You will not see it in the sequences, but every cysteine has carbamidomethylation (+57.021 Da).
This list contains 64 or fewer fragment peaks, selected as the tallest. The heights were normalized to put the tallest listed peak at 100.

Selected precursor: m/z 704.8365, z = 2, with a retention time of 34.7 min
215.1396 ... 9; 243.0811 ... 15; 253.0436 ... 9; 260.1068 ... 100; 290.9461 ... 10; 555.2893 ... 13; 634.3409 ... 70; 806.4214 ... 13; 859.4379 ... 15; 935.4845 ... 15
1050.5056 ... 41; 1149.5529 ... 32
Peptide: MQVDEATPTTTSK (probable)
Elemental formula: C57H97N15O24S; Theoretical neutral mass: 1407.6552 Da; Error: +2.3 ppm; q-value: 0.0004; Measured neutral mass: 1407.658 Da
Peak identities:
634.3409 y6+
806.4214 y8+
935.4845 y9+
1050.5056 y10+
1149.5529 y11+
260.1068 b2+
243.0811 b2-NH3+

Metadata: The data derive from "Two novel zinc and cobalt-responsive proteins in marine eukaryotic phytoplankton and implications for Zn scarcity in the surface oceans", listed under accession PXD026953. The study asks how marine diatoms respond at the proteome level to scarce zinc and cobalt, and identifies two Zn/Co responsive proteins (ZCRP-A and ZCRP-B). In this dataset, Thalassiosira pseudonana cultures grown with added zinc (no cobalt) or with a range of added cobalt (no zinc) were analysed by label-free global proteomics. Proteolysis was carried out with trypsin. Measurements were performed with Q Exactive as the instrument.